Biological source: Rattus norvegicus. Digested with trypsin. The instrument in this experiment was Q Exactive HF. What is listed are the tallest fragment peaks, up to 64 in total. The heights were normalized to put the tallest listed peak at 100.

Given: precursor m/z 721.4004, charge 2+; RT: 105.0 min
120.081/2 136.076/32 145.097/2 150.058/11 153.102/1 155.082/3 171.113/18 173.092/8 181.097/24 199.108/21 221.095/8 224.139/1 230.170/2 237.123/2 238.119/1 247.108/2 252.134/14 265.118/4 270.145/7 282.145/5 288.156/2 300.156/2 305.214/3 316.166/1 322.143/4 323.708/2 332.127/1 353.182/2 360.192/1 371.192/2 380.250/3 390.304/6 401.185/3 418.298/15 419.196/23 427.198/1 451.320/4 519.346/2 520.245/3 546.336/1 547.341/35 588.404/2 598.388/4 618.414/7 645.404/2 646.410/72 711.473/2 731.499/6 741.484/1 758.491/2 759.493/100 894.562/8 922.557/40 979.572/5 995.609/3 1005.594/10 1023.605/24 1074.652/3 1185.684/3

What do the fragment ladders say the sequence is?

The precursor sits at m/z 721.4004 with charge 2+, so the neutral mass is 1440.786 Da.

From the C-terminus, the y series, with water plus one proton (19.018) as its origin:
y1 150.058: +131.040 = M
y2 221.095: +71.037 = A
y3 322.143: +101.048 = T
y4 419.196: +97.053 = P
y5 520.245: +101.049 = T
What remains between the final y ion and the whole peptide (MH+)? 921.55 = a gap that this step does not resolve

Beginning at a proton (1.007), read the b ions from the N-terminus:
b1 418.298: +417.291 = L/I with the terminal +304.21
b2 547.341: +129.043 = E
b3 646.410: +99.069 = V
b4 759.493: +113.083 = L/I
b5 922.557: +163.064 = Y
b6 1023.605: +101.048 = T

Match: (tmtpro)-IEVLYTPTAM, calculated mass 1440.786 Da. These steps cannot tell L from I.

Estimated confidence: very strong
Ion assignments:
136.076: immonium Y
145.097: int(TA-CO)
150.058: y1+
155.082: int(TA-H2O)
171.113: int(TP-CO)
173.092: int(TA)
181.097: int(TP-H2O)
199.108: int(TP)
221.095: y2+
237.123: int(YT-CO)
247.108: int(YT-H2O)
252.134: int(PTA-H2O)
265.118: int(YT)
270.145: int(PTA)
282.145: int(TPT-H2O)
300.156: int(TPT)
305.214: whole tag
322.143: y3+
371.192: int(TPTA)
390.304: a1+
401.185: y4-H2O+
418.298: b1+
419.196: y4+
519.346: a2+
520.245: y5+
547.341: b2+
618.414: a3+
646.410: b3+
731.499: a4+
741.484: b4-H2O+
759.493: b4+
894.562: a5+
922.557: b5+
995.609: a6+
1005.594: b6-H2O+
1023.605: b6+